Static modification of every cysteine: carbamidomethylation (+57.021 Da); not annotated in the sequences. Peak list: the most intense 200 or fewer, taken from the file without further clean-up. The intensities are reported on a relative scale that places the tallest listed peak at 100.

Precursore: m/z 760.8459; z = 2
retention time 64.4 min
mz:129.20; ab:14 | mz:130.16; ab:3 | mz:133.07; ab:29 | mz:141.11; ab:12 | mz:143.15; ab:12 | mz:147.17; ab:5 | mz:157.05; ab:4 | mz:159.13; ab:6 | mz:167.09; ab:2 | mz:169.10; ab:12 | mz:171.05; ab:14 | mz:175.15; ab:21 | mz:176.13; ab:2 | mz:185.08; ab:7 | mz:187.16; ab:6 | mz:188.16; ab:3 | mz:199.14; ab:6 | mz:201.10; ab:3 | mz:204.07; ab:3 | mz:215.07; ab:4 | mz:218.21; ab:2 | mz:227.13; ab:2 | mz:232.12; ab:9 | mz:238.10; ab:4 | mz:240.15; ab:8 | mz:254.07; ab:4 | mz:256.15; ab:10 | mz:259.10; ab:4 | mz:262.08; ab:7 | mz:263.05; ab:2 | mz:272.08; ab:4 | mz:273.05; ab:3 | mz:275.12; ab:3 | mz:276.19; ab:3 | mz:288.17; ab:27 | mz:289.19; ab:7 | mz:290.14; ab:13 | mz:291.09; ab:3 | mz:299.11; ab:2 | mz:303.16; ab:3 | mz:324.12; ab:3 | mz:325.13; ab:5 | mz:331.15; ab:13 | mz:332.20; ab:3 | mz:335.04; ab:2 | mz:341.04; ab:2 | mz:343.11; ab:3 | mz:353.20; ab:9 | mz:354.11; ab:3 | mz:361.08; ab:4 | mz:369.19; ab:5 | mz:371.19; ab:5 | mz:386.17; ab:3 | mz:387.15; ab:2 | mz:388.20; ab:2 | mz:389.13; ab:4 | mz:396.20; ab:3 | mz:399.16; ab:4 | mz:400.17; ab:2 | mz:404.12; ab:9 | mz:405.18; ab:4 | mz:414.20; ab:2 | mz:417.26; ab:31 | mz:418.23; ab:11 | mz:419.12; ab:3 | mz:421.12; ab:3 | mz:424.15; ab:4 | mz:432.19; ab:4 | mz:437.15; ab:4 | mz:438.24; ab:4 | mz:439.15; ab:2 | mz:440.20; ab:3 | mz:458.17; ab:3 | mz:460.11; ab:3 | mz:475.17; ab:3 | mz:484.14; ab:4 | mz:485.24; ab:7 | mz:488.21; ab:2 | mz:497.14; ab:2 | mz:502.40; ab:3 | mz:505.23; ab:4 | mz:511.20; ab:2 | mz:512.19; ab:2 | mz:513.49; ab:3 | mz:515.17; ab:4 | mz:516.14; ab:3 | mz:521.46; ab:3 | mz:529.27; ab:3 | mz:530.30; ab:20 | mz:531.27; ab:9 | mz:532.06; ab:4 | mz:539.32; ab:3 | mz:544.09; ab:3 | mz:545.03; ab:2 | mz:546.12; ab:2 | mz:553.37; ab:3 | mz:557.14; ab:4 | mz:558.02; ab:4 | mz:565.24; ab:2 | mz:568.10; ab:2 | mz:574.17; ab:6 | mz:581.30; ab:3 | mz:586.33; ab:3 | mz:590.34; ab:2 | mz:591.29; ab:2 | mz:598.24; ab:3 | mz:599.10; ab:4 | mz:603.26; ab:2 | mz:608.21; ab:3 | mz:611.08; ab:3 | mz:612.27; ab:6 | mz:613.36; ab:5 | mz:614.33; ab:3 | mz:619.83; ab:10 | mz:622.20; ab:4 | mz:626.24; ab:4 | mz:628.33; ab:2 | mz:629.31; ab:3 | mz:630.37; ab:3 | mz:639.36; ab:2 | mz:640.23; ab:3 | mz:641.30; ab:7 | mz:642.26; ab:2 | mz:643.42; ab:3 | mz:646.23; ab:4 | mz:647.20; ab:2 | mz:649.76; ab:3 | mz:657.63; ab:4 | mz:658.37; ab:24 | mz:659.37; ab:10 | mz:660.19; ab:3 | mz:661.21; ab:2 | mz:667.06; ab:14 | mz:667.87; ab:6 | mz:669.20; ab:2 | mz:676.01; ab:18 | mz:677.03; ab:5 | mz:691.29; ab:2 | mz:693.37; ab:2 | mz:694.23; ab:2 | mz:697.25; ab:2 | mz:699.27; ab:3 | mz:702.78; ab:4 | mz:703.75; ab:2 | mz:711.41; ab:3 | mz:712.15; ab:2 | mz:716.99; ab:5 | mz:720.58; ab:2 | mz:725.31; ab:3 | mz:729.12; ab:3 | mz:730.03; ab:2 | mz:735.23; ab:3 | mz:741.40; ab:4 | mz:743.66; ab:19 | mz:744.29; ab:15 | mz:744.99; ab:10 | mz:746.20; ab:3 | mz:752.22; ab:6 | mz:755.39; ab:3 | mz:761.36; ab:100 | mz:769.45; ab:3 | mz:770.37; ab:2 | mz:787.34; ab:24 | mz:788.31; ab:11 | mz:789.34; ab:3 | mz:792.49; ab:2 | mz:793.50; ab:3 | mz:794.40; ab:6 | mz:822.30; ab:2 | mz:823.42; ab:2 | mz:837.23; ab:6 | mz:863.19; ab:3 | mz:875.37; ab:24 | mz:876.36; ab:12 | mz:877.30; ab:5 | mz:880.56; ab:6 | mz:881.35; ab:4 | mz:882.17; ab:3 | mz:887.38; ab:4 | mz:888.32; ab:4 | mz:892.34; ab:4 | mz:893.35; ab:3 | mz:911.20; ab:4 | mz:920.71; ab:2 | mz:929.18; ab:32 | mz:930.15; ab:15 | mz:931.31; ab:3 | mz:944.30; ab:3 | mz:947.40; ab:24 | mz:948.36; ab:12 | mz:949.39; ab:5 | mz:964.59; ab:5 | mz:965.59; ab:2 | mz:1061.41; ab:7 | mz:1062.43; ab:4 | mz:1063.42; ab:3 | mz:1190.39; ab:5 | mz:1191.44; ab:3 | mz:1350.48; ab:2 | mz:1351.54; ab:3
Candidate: VACENCEQIELR (prob. 99%)
Modified residues: only the fixed ones
Molecular formula: C60H101N19O23S2
Monoisotopic mass: 1519.6759 Da
Share of listed intensity explained: 27%
Backbone bonds with an ion: 11 of 11
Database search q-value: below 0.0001
Source protein: E3 ubiquitin-protein ligase TTC3 (Ttc3, O88196)
Order not shown by the fragments: none
Assigned peaks: 417.26: y3, 288.17: y2, 787.34: y6, 658.37: y5, 947.40: y7, 175.15: y1, 530.30: y4, 676.01: y10++, 171.05: b2, 331.15: b3, 948.36: y7 M+1, 143.15: a2, 418.23: y3 M+1, 788.31: y6 M+1, 659.37: y5 M+1, 1061.41: y8, 641.30: y5-NH3, 574.17: b5, 1062.43: y8 M+1, 157.05: y1-H2O, 557.14: b5-NH3, 432.19: a4, 399.16: y3-H2O, 460.11: b4, 863.19: b7, 303.16: a3, 711.41: y11++, 1350.48: y10, 642.26: y5-NH3 M+1, 546.12: a5

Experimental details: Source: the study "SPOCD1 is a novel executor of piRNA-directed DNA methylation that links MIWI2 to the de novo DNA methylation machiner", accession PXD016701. The sample is from Mus musculus. The study asks how the piRNA-guided protein MIWI2 directs de novo DNA methylation of young transposable elements in male foetal germ cells. Anti-HA affinity purifications from foetal testes of mice carrying HA-tagged SPOCD1 were compared with the same purification from wild-type testes to find SPOCD1-associated proteins, with lysates treated with benzonase. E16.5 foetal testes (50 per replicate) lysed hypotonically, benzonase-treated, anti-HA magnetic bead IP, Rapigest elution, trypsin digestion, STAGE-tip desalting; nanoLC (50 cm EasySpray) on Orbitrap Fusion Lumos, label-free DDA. The protein sample was treated with trypsin for digestion. The instrument in this experiment was Orbitrap Fusion Lumos; ions were fragmented by HCD. Low-resolution MS/MS; allow 0.5 m/z on fragment masses.